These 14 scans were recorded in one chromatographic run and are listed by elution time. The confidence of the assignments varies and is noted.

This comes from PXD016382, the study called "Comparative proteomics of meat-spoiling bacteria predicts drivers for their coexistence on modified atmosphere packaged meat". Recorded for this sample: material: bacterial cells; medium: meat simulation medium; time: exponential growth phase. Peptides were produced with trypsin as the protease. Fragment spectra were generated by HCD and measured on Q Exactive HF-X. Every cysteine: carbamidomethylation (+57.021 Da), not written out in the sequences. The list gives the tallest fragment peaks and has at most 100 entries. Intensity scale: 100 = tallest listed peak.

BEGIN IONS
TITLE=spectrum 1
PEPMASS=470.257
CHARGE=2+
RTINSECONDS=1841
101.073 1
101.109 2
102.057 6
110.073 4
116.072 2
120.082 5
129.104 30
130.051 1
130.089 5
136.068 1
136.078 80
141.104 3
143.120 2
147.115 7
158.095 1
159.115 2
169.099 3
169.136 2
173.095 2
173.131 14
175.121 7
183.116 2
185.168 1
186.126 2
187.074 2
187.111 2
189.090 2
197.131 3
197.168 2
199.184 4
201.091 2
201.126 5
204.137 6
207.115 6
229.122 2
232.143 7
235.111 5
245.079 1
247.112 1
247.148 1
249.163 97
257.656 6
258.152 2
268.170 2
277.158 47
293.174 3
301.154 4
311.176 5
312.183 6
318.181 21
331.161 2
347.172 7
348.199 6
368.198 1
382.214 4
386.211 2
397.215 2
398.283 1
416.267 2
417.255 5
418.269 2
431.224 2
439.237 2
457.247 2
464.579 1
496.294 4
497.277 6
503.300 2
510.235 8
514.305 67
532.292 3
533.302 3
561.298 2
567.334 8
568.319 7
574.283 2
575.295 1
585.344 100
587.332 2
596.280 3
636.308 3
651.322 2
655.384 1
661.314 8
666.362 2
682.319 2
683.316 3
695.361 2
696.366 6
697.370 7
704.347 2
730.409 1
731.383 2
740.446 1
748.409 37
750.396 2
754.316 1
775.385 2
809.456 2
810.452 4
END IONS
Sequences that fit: {"EIEIHNGK": "90%"}
Matched peaks: y1 (147.115), y2 (204.137), y3 (318.181), y6 (697.370), y7 (810.452), y1-H2O (129.104), y1-NH3 (130.089), y2-H2O (186.126), y2-NH3 (187.111), y3-NH3 (301.154), y7-NH3²⁺ (397.215), b7-H2O (775.385), a1 (102.057), K immonium (101.109), H immonium (110.073)

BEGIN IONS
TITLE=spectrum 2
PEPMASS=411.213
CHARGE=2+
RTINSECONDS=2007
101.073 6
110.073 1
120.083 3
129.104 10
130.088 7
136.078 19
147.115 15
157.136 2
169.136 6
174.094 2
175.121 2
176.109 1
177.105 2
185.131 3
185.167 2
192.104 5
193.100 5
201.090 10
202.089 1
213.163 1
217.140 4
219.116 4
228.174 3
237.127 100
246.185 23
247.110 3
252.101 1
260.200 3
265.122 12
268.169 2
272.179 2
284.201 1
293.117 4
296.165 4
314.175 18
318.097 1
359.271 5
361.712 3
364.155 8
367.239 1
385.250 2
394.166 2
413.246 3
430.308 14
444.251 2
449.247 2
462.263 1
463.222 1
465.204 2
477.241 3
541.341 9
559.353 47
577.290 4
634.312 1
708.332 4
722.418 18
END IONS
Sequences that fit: {"LMDSDLK": "85%", "something unlisted": "15%"}
Matched peaks: y1 (147.115), y2 (260.200), y4 (462.263), y5 (577.290), y6 (708.332), y1-H2O (129.104), y1-NH3 (130.088), y4-H2O (444.251), a2 (217.140)

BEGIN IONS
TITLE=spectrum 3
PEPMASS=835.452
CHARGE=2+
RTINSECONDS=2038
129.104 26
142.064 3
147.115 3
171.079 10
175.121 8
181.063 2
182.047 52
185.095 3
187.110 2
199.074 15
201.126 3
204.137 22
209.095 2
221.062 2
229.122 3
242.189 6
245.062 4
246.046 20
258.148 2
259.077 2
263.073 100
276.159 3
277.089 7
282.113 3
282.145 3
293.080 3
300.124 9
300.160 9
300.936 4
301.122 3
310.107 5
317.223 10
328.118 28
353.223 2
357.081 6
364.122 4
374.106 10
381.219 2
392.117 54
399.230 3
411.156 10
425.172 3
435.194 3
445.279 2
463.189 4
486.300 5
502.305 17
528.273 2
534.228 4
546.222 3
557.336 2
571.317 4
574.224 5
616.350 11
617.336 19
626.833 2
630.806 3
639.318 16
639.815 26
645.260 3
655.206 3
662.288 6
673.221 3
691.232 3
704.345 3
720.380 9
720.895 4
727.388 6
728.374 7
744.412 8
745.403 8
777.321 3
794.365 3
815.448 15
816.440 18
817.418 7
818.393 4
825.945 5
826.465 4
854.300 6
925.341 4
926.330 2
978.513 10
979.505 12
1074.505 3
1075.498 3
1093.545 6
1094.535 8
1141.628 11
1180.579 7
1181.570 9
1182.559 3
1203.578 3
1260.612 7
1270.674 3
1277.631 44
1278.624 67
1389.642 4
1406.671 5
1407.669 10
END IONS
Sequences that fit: {"EVAVEPEKTEAPIEK with an M+1 precursor": "80%", "something unlisted": "20%"}
Matched peaks: y1 (147.115), y2 (276.159), y4 (486.300), y5 (557.336), y10 (1141.628), y10²⁺ (571.317), y11 (1270.674), y13²⁺ (720.895), b2 (229.122), b3 (300.160), b4 (399.230), b5 (528.273), y1-H2O (129.104), y2-H2O (258.148), y11-H2O²⁺ (626.833), b3-H2O (282.145), b4-H2O (381.219), a2 (201.126), p-H2O²⁺ (825.945)

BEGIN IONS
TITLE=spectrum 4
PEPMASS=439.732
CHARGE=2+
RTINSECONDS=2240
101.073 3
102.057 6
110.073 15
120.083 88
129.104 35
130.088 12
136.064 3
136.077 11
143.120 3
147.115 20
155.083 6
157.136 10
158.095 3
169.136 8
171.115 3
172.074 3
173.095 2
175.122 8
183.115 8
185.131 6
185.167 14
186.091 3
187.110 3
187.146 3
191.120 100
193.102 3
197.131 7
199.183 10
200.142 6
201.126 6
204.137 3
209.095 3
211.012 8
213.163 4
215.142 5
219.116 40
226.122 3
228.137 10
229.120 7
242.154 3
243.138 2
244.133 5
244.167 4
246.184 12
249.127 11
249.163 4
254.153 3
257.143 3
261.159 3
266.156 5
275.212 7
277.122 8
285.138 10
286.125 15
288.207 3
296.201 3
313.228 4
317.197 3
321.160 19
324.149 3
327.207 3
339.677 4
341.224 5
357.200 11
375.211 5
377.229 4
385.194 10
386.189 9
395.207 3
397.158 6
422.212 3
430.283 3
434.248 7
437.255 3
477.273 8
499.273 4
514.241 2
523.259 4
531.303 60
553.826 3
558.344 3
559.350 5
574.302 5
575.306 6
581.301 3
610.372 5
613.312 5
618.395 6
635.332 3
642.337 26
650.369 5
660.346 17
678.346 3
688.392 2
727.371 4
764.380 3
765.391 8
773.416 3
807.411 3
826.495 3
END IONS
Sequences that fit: {"AFEPGMVK": "99%"}
Matched peaks: y1 (147.115), y2 (246.184), y3 (377.229), y4 (434.248), y5 (531.303), y5²⁺ (266.156), y6 (660.346), y7 (807.411), b2 (219.116), y1-H2O (129.104), y1-NH3 (130.088), y6-H2O (642.337), y7-H2O²⁺ (395.207), a2 (191.120), PG internal (155.083), FE-CO internal (249.127), FE internal (277.122), PGM internal (286.125), PGMV internal (385.194), E immonium (102.057), F immonium (120.083)

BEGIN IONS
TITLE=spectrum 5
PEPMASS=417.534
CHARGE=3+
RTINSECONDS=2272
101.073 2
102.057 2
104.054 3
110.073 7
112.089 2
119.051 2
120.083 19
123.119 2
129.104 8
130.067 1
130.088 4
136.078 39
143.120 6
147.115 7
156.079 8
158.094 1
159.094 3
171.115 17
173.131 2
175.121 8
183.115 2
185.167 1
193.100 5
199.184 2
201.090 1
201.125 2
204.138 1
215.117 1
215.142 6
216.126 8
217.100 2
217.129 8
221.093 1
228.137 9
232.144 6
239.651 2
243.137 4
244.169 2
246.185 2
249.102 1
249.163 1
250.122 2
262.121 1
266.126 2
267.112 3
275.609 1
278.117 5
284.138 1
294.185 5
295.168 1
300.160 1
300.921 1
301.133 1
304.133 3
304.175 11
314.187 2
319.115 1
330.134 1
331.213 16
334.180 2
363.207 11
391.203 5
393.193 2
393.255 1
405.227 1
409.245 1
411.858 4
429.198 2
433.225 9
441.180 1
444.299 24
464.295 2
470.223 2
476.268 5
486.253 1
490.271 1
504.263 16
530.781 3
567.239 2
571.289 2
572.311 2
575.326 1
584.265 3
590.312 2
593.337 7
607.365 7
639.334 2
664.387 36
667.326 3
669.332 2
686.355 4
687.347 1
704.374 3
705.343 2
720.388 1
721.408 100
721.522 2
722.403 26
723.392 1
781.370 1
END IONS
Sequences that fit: {"RFEAYNWQH": "95%"}
Matched peaks: y1 (156.079), y2 (284.138), y3 (470.223), y4 (584.265), b2 (304.175), b3 (433.225), b4 (504.263), b5 (667.326), b6 (781.370), y2-H2O (266.126), y2-NH3 (267.112), y4-NH3 (567.239), b4-H2O (486.253), a3 (405.227), a4 (476.268), a5 (639.334), p-NH3³⁺ (411.858), Q immonium (101.073), E immonium (102.057), H immonium (110.073), R-NH3 immonium (112.089), F immonium (120.083), Y immonium (136.078), W immonium (159.094)

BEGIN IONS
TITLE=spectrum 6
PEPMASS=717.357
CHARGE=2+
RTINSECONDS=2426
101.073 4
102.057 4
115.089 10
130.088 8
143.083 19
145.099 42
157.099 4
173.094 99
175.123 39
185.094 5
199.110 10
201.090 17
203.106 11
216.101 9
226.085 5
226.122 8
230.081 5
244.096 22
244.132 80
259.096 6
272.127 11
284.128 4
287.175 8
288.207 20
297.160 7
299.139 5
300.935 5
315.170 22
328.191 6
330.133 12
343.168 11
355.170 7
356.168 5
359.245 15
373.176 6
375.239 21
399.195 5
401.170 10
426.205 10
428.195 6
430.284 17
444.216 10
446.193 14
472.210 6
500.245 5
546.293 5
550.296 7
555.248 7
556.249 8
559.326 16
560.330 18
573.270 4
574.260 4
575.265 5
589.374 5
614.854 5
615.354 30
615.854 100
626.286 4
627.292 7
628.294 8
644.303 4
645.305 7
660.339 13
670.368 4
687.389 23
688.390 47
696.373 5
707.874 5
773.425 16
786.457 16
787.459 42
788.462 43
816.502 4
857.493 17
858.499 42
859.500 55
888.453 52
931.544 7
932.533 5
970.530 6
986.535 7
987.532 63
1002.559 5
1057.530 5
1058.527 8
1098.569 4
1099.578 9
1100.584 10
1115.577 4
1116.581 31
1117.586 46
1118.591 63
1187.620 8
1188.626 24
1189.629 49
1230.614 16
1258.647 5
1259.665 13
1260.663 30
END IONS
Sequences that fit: {"TTNEVDLNEEIR with an M+1 precursor": "90%"}
Matched peaks: y1 (175.123), y2 (288.207), y4 (546.293), y5 (660.339), y6 (773.425), y7 (888.453), y8 (987.532), y10 (1230.614), b2 (203.106), b4 (446.193), b2-H2O (185.094), b3-H2O (299.139), E immonium (102.057)

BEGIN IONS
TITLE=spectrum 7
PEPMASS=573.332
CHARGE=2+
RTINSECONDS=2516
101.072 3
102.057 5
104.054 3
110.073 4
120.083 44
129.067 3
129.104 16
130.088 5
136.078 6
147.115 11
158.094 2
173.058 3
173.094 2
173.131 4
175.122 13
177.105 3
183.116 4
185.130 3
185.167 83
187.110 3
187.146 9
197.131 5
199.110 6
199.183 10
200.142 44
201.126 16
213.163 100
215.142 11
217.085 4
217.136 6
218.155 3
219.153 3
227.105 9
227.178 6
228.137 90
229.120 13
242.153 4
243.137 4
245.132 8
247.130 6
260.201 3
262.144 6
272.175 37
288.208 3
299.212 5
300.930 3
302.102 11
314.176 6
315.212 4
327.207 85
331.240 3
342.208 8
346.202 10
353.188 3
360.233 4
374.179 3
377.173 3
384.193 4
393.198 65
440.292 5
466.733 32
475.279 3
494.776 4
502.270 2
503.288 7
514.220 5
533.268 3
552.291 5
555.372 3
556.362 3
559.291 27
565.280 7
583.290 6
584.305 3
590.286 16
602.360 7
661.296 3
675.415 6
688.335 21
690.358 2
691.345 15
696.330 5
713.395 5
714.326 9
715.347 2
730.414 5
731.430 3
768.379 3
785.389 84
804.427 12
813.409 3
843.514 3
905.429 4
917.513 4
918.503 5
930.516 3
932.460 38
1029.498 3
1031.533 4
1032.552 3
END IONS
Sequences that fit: no reliable match

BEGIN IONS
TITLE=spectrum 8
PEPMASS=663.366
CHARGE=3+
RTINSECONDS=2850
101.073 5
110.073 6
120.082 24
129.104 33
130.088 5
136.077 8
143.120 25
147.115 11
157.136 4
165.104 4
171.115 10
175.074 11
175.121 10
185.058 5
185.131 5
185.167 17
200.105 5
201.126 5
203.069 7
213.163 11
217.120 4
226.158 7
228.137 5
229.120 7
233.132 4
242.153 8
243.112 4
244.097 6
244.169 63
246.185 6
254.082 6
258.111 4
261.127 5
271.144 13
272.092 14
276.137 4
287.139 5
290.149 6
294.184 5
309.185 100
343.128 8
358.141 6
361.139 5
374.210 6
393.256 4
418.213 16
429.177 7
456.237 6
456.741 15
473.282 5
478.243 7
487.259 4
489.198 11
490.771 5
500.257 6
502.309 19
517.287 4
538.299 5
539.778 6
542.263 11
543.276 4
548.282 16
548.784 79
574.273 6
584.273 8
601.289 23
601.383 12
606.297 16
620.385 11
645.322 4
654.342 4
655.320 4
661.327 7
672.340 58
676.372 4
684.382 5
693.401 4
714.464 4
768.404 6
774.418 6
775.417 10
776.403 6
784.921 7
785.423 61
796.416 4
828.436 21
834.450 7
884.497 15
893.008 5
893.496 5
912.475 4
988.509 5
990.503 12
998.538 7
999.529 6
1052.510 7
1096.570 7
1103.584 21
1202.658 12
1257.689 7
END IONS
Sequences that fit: {"DSSAQIKPYLVIANQDPK with an M+1 precursor": "99%"}
Matched peaks: y1 (147.115), y2 (244.169), y4 (487.259), y6 (672.340), y7 (785.423), y8 (884.497), y11 (1257.689), y12²⁺ (693.401), y16²⁺ (893.008), b2 (203.069), b4 (361.139), b5 (489.198), b9 (990.503), b10 (1103.584), b11 (1202.658), y1-H2O (129.104), y1-NH3 (130.088), y2-H2O (226.158), y6-NH3 (655.320), y7-NH3 (768.404), b2-H2O (185.058), b3-H2O (272.092), b4-H2O (343.128), b6-H2O (584.273), b17-NH3²⁺ (912.475), a2 (175.074), SAQ internal (287.139), NQD internal (358.141), PYL internal (374.210), ANQD internal (429.177), PYLV internal (473.282), IKPY internal (502.309), Q immonium (101.073), Y immonium (136.077)

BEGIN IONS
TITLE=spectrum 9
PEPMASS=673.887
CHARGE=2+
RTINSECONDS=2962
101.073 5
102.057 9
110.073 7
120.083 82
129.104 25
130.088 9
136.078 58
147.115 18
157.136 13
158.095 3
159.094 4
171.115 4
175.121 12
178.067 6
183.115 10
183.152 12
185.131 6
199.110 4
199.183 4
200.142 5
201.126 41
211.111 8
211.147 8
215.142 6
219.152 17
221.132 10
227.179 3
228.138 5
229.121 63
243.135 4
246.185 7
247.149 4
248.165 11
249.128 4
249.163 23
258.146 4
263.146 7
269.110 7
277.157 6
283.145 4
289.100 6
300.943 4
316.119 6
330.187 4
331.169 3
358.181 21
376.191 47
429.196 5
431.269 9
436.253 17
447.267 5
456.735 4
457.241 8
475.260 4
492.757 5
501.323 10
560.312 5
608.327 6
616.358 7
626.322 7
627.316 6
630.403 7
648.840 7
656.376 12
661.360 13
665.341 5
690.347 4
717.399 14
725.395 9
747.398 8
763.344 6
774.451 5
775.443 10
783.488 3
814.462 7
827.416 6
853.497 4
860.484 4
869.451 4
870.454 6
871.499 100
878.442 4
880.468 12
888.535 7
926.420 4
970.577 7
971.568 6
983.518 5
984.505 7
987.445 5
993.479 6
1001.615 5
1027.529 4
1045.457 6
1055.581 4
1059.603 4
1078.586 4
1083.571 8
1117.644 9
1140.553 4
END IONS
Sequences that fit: {"EVFVPLTEGQVK with an M+1 precursor": "99%"}
Matched peaks: y1 (147.115), y2 (246.185), y4 (431.269), y5 (560.312), y6 (661.360), y7 (774.451), y8 (871.499), y8²⁺ (436.253), y9 (970.577), y10 (1117.644), b2 (229.121), b3 (376.191), b4 (475.260), y1-H2O (129.104), y1-NH3 (130.088), y8-H2O (853.497), b2-H2O (211.111), b3-H2O (358.181), a1 (102.057), a2 (201.126), a4 (447.267), PL-CO internal (183.152), QV-CO internal (200.142), PL internal (211.147), LT internal (215.142), VF-CO internal (219.152), QV internal (228.138), VF internal (247.149), PLTEGQ internal (626.322), Q immonium (101.073), F immonium (120.083)

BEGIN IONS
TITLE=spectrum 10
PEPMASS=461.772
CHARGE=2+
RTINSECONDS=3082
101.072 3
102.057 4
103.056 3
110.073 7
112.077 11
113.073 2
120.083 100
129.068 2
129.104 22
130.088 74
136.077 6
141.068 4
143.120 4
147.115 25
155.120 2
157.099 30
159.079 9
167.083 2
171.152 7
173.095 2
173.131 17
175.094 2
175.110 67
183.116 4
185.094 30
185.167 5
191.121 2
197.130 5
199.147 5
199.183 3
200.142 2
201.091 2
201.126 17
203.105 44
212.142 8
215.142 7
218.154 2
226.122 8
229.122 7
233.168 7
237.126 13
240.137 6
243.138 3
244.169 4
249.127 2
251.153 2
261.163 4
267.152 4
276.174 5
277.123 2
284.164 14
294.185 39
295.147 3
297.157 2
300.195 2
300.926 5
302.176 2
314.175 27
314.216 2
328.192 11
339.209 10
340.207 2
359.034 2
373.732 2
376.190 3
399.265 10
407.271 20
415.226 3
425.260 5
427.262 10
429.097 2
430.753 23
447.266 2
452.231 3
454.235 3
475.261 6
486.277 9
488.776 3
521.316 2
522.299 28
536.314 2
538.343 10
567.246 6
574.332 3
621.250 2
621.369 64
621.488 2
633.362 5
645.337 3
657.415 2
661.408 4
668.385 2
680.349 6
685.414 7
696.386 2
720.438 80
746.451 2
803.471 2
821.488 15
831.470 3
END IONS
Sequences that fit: {"TTVVDIFK": "99%"}
Matched peaks: y1 (147.115), y2 (294.185), y3 (407.271), y4 (522.299), y5 (621.369), y6 (720.438), y7 (821.488), b2 (203.105), b3 (302.176), y1-H2O (129.104), y1-NH3 (130.088), y2-H2O (276.174), y7-H2O (803.471), b2-H2O (185.094), b3-H2O (284.164), a2 (175.110), VV-CO internal (171.152), TV-CO internal (173.131), TV-H2O internal (183.116), VV internal (199.147), TV internal (201.126), DI internal (229.122), IF-CO internal (233.168), IF internal (261.163), TVV internal (300.195), VVD internal (314.175), VDI internal (328.192), DIF internal (376.190), TVVD internal (415.226), VVDI internal (427.262), VDIF internal (475.261), F immonium (120.083)

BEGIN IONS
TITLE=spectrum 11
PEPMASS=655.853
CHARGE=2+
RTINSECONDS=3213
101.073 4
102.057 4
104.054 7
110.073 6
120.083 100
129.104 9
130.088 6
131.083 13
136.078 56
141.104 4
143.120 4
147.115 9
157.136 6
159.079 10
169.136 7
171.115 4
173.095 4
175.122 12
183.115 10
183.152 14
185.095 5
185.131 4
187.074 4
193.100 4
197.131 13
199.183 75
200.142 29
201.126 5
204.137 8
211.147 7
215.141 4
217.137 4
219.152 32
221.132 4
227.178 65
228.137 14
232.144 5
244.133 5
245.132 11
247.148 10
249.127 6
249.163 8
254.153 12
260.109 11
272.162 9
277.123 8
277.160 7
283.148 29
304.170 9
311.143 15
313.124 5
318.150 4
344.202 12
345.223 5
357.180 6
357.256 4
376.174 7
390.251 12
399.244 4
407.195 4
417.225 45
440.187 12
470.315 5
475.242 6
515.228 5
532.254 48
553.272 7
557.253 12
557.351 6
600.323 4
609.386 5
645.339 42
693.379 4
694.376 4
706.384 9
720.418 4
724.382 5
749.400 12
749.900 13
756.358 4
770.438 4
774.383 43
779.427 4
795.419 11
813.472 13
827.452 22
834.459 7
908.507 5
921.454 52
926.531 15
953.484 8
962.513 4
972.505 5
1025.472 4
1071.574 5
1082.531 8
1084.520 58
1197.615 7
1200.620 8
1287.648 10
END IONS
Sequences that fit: {"ILYFELN[Deamidated]GQGR": "80%", "IIYFELN[Deamidated]GQGR": "15%"}
Matched peaks for the first candidate: y1 (175.122), y2 (232.144), y4 (417.225), y5 (532.254), y6 (645.339), y7 (774.383), y8 (921.454), y9 (1084.520), y10 (1197.615), b2 (227.178), y5-NH3 (515.228), a2 (199.183), FE-CO internal (249.127), LY-CO internal (249.163), FE internal (277.123), LY internal (277.160), YF-CO internal (283.148), YF internal (311.143), YFE internal (440.187), LYFE internal (553.272), Q immonium (101.073), E immonium (102.057), F immonium (120.083), Y immonium (136.078)

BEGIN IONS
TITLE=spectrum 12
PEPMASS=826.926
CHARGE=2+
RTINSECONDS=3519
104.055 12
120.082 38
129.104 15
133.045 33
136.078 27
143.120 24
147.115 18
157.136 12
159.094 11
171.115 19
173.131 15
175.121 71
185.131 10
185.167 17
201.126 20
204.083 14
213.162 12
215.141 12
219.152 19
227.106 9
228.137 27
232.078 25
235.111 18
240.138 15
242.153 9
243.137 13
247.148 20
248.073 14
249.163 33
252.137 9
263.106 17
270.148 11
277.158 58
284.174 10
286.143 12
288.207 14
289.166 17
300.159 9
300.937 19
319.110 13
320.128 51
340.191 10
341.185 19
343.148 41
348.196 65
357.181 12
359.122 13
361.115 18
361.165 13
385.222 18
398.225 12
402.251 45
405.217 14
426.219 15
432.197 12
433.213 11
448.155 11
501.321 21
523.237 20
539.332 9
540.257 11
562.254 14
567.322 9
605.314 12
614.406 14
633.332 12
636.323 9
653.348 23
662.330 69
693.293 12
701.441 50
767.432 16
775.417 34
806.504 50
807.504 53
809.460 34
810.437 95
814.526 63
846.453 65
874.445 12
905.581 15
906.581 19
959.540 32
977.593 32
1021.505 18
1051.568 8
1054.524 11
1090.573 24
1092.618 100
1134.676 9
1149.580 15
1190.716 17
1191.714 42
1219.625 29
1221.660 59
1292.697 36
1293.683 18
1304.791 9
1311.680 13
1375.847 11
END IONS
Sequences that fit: {"DFGIEMIAIGNGTASR with an M+1 precursor": "99%"}
Matched peaks: y1 (175.121), y6 (605.314), y7 (662.330), y8 (775.417), y9 (846.453), y10 (959.540), y11 (1090.573), y12 (1219.625), b2 (263.106), b3 (320.128), b4 (433.213), b5 (562.254), b6 (693.293), a2 (235.111), a4 (405.217), AIG internal (242.153), GIE internal (300.159), M immonium (104.055), F immonium (120.082)

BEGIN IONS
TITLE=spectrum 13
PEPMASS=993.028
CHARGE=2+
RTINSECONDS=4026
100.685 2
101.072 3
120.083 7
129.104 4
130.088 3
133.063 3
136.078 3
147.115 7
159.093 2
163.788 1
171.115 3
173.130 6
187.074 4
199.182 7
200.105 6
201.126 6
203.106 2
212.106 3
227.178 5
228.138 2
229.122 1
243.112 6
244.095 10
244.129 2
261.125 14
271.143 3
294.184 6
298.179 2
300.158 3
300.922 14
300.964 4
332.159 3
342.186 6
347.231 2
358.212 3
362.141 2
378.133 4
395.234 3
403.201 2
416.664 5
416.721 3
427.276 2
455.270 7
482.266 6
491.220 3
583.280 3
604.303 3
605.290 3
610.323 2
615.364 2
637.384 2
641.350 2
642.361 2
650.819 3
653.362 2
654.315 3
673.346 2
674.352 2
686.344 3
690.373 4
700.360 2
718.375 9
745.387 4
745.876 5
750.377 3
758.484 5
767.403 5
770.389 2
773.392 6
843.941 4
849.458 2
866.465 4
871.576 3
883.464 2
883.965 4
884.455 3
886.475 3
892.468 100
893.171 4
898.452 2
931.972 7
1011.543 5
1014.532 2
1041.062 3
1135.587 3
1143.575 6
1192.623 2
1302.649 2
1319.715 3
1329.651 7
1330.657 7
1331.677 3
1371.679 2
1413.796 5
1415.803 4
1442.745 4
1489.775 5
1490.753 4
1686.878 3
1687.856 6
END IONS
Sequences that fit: {"SLPPFLWEQIYQSTFK with an M+1 precursor": "99%"}
Matched peaks: y1 (147.115), y2 (294.184), y4 (482.266), y5 (610.323), y6 (773.392), y7 (886.475), y8 (1014.532), y9 (1143.575), y10 (1329.651), y11 (1442.745), y13 (1686.878), y13²⁺ (843.941), y14²⁺ (892.468), b2 (201.126), b3 (298.179), b4 (395.234), y1-H2O (129.104), y1-NH3 (130.088), y14-H2O²⁺ (883.464), y14-NH3²⁺ (883.965), b6-H2O (637.384), a2 (173.130), PPF internal (342.186), LPPF internal (455.270), PPFLW internal (641.350), PFLWE internal (673.346), Q immonium (101.072), F immonium (120.083), Y immonium (136.078), W immonium (159.093), PFLWE internal M+1 (674.352), y10 M+1 (1330.657)

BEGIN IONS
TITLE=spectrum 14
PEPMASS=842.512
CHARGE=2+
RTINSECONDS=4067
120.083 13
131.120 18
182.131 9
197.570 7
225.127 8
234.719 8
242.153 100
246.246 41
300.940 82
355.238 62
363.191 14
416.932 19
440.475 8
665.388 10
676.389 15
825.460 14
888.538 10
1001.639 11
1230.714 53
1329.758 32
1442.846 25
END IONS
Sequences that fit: {"LQLVNN[Deamidated]LLVSIITDK": "55%", "LQLVN[Deamidated]NLLVSIITDK": "45%"}
Matched peaks for the first candidate: y3 (363.191), y6 (676.389), y8 (888.538), y9 (1001.639), y11 (1230.714), y12 (1329.758), y12²⁺ (665.388), y13 (1442.846), b2 (242.153), b3 (355.238), b2-NH3 (225.127)